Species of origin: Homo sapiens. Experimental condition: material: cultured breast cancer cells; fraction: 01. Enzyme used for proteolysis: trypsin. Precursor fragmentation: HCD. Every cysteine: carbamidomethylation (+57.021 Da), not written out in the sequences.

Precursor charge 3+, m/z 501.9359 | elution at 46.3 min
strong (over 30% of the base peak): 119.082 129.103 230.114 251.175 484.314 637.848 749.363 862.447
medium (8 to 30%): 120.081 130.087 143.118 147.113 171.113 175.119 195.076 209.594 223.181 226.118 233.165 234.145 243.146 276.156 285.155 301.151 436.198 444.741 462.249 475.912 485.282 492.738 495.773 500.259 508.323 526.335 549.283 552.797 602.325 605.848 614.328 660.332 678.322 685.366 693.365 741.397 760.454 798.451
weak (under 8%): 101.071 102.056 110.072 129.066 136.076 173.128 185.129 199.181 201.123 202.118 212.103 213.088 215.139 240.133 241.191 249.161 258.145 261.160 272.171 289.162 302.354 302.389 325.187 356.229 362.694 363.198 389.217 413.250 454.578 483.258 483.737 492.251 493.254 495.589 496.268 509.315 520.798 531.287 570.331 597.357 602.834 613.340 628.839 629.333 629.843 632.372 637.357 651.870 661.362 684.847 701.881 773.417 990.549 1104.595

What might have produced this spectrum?
TQAVNKLAEIM(ox)NR [99%]

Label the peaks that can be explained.
y1 +R 175.119
y2 +N 289.162
y3 +M(ox) 436.198
y4 +I 549.283
y5 +E 678.322
y6 +A 749.363
y7 +L 862.447
y8 +K 990.549
y8²⁺ 495.773
y9 +N 1104.595
y9²⁺ 552.797
y10²⁺ +V 602.325
y11²⁺ +A 637.848
y12²⁺ +Q 701.881
b2 +TQ 230.114
b3 +A 301.151
y4-CH4SO 485.282
y5-CH4SO 614.328
y6-CH4SO 685.366
y7-CH4SO 798.451
y9-CH4SO²⁺ 520.798
y10-CH4SO²⁺ 570.331
y11-CH4SO²⁺ 605.848
y11-H2O²⁺ 628.839
y11-NH3²⁺ 629.333
y12-NH3²⁺ 693.365
b2-H2O 212.103
b2-NH3 213.088
a2 202.118
precursor-NH3³⁺ 496.268
internal AVN 285.155
internal NKL 356.229
internal AVNK 413.250
imm(Q) 101.071
imm(E) 102.056

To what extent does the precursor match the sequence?
The m/z should be 501.9364 in theory, so the error is -1.1 ppm.

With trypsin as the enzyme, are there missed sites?
Missed sites: 1, after K6.